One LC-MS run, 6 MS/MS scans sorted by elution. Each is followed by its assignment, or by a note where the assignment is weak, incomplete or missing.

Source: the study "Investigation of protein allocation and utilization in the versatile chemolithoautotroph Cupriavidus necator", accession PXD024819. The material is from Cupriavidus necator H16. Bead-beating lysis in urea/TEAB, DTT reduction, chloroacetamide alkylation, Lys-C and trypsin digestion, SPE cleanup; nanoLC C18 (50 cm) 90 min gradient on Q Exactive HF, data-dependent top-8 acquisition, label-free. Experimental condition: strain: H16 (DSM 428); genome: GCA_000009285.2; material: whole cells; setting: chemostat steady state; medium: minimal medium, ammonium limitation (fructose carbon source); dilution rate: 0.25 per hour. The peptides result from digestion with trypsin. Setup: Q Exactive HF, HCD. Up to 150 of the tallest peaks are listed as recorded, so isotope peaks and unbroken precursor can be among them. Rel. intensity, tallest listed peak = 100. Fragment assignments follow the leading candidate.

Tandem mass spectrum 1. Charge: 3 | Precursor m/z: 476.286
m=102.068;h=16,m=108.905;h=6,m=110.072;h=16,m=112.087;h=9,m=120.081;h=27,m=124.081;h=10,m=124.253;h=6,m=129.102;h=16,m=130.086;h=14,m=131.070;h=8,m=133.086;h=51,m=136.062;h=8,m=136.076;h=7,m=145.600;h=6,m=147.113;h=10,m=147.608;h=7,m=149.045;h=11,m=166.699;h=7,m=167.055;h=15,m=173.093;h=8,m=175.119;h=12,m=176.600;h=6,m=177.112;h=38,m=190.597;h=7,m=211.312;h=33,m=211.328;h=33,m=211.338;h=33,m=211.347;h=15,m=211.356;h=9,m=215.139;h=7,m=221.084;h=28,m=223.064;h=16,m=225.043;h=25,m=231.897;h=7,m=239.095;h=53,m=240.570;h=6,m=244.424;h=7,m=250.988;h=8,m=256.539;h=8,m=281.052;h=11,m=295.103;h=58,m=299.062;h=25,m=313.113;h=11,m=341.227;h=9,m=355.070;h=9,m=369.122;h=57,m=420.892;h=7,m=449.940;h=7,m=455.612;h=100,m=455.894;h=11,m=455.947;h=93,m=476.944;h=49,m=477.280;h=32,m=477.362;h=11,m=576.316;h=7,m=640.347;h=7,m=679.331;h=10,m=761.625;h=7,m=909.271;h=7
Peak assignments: no ion series assigned
Peptide matches: unassigned
Observed mass: 1425.836 Da

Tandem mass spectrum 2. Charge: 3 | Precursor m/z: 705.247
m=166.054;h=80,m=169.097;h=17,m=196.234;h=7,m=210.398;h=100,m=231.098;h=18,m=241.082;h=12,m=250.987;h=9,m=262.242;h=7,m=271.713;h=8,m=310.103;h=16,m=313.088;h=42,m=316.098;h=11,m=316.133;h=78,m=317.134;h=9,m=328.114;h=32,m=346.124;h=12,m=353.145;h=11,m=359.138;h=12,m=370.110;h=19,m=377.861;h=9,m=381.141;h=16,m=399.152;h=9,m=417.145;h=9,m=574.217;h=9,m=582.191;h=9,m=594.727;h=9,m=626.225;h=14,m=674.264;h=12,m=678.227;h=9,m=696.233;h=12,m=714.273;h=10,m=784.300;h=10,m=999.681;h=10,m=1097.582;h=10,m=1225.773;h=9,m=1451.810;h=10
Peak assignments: no ion series assigned
Peptide matches: no peptide assigned
Observed mass: 2112.719 Da

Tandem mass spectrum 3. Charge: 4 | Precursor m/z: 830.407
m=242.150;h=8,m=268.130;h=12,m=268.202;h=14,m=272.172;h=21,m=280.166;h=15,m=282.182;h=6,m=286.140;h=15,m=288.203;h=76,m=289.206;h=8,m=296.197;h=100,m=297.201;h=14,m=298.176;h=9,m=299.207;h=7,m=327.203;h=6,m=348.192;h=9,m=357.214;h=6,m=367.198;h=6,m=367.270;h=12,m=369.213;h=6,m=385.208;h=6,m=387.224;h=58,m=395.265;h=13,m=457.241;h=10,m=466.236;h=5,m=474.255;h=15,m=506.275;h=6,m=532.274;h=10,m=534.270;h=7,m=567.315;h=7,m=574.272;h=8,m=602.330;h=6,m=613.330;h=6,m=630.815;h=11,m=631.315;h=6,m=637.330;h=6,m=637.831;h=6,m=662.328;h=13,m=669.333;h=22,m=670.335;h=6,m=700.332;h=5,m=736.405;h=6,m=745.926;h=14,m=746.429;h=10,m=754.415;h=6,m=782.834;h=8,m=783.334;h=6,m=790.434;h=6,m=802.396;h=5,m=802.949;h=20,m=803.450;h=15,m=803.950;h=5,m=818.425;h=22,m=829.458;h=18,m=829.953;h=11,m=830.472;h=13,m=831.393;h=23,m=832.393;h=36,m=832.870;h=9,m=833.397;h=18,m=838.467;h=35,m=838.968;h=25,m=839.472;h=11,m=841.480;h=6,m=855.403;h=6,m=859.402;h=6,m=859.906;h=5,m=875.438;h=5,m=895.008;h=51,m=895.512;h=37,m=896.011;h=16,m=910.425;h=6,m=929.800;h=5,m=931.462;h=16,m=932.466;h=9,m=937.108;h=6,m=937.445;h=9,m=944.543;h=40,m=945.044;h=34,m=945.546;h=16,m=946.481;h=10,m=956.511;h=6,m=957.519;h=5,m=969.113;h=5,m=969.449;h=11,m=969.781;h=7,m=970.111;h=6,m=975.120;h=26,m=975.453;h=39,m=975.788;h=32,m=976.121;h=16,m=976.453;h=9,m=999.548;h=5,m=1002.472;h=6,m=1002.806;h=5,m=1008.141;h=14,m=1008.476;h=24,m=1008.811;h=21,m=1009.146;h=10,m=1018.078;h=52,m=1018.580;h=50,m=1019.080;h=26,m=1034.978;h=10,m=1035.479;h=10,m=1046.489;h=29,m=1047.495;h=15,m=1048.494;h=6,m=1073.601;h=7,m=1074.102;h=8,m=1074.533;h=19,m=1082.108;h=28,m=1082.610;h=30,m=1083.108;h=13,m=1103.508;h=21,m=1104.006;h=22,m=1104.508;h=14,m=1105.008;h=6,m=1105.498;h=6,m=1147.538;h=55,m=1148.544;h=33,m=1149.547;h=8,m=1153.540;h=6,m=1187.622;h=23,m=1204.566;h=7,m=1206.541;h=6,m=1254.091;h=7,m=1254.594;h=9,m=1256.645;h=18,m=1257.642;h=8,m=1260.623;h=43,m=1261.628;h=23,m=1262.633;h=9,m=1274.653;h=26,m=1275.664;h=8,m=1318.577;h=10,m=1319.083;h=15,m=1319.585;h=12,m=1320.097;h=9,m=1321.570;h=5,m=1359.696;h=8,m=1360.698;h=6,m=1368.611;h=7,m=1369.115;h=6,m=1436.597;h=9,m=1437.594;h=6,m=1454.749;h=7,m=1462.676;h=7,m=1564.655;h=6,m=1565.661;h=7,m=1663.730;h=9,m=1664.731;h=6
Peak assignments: no ion series assigned
Peptide matches: no reliable match
Observed mass: 3317.599 Da

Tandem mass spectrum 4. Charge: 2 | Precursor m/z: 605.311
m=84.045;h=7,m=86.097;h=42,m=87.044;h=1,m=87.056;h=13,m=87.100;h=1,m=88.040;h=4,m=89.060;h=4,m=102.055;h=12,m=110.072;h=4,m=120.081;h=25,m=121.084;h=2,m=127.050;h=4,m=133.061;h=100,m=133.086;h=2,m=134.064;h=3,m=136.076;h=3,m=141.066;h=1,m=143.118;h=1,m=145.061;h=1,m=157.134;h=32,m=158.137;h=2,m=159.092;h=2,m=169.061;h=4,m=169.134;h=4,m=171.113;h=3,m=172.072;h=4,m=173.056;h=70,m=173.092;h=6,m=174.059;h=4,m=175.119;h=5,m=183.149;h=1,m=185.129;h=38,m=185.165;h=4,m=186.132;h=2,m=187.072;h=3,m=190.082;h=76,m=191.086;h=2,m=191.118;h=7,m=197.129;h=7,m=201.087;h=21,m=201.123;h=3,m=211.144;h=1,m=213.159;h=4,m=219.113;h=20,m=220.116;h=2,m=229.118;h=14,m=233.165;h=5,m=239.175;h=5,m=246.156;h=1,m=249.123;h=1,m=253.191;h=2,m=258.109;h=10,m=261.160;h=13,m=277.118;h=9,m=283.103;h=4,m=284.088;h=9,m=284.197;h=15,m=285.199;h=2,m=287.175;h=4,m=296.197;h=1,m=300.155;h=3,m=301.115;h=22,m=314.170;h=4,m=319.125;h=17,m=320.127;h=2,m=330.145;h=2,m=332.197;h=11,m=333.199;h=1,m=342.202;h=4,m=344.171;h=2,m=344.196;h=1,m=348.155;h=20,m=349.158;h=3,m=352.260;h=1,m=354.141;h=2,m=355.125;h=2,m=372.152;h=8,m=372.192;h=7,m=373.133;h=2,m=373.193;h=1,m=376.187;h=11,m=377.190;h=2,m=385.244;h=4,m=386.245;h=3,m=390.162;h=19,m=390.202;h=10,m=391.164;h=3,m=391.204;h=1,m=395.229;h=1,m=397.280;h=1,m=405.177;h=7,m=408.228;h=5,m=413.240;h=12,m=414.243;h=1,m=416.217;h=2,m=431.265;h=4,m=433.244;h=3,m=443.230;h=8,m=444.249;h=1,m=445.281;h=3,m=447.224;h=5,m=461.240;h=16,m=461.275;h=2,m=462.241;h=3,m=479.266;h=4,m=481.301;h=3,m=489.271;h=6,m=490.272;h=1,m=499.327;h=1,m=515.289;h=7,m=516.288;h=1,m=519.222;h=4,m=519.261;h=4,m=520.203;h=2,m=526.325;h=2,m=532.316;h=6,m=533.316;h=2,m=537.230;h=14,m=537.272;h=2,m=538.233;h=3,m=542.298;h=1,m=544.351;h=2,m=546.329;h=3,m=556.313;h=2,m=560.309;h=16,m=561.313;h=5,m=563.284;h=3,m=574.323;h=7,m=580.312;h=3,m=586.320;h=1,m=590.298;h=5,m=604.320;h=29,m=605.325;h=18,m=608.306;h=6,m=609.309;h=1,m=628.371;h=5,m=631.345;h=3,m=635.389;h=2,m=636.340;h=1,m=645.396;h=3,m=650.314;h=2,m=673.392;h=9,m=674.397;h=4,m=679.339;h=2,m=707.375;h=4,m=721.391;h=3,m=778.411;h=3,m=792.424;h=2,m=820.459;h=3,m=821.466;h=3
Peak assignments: no ion series assigned
Peptide matches: unassigned
Observed mass: 1208.607 Da

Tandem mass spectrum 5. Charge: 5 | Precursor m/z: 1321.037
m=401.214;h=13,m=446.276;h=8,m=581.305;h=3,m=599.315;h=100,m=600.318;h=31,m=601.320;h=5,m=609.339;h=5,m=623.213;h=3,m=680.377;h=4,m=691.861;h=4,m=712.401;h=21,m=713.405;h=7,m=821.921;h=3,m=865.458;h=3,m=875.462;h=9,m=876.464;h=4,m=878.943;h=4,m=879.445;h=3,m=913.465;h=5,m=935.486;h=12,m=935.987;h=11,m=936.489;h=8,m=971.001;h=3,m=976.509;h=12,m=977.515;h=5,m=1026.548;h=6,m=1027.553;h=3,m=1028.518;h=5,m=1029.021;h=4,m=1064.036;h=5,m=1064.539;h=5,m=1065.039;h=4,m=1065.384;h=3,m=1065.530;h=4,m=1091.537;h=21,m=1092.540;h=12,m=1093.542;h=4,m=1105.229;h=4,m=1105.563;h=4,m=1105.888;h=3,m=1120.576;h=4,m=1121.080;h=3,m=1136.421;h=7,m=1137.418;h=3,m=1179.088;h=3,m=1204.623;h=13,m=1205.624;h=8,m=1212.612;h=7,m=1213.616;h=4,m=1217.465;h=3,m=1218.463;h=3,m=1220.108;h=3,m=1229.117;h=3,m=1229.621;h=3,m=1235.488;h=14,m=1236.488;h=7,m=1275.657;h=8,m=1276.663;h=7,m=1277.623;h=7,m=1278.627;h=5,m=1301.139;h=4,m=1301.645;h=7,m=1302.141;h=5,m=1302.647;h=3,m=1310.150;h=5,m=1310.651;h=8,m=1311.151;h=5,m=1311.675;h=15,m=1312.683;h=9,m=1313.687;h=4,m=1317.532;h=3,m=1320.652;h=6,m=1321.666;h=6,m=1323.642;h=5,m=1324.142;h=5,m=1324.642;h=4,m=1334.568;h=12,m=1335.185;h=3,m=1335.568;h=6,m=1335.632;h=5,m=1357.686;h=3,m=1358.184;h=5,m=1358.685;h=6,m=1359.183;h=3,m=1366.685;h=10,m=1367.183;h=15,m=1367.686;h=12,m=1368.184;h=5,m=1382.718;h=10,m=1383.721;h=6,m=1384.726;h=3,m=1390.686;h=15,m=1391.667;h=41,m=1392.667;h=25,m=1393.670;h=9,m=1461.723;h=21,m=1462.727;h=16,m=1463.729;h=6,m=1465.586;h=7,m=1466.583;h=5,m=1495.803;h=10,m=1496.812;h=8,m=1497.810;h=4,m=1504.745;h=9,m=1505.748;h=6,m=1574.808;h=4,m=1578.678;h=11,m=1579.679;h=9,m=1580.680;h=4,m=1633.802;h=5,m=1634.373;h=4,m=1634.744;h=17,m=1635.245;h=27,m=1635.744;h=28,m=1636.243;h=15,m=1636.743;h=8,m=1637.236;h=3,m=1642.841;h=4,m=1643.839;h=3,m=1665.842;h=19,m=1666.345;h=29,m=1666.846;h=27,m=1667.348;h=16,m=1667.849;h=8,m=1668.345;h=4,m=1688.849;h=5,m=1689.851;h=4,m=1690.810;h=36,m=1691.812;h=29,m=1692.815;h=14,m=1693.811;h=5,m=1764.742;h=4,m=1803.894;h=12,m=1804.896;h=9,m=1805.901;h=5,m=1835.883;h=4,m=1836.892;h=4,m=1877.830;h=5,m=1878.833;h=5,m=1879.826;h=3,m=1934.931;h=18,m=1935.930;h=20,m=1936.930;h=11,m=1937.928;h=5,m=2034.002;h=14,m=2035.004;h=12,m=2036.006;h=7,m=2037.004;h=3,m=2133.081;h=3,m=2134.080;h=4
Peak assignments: no ion series assigned
Peptide matches: unknown
Observed mass: 6600.149 Da

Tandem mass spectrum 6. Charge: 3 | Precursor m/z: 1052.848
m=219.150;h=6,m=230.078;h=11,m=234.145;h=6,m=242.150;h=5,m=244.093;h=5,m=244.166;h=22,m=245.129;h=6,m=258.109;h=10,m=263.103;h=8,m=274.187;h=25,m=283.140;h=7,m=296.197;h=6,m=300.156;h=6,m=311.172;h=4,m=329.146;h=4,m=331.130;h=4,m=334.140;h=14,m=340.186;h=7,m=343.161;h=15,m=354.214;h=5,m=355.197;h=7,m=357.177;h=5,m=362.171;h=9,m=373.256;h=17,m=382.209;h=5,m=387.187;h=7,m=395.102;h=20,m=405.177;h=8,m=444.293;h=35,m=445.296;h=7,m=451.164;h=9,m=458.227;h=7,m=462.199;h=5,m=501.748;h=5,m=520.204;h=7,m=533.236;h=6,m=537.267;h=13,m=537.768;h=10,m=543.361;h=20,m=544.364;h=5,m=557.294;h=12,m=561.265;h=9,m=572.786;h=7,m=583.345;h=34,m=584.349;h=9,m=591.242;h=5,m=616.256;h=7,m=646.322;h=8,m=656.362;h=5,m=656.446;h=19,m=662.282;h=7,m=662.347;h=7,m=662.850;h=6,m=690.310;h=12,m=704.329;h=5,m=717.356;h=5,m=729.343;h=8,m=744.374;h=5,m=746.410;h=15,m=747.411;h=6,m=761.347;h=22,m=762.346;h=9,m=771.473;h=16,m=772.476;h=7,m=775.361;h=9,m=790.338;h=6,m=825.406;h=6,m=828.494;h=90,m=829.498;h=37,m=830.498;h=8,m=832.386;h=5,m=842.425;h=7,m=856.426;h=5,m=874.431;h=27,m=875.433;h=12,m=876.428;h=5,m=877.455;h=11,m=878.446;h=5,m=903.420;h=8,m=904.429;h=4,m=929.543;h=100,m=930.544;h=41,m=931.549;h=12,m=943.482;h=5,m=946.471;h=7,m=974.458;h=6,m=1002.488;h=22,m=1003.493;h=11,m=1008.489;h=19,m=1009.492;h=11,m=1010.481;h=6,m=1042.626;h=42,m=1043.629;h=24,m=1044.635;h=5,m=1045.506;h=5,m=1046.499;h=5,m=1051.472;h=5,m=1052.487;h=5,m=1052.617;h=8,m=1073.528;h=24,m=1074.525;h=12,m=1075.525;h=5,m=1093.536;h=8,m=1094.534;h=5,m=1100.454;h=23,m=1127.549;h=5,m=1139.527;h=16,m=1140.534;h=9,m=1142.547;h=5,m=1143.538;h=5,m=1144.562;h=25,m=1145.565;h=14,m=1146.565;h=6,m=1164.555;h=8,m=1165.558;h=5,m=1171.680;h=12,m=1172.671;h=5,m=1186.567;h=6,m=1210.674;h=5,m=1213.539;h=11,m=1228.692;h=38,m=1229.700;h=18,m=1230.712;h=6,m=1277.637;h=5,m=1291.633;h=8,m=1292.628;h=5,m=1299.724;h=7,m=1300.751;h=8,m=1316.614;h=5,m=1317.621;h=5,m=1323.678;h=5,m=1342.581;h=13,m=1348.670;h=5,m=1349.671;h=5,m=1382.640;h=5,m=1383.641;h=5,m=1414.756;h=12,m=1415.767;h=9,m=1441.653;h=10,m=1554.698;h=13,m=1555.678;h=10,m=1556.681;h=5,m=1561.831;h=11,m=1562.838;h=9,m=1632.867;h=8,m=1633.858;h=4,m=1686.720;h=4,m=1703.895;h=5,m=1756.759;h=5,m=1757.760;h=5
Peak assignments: no ion series assigned
Peptide matches: unknown
Observed mass: 3155.522 Da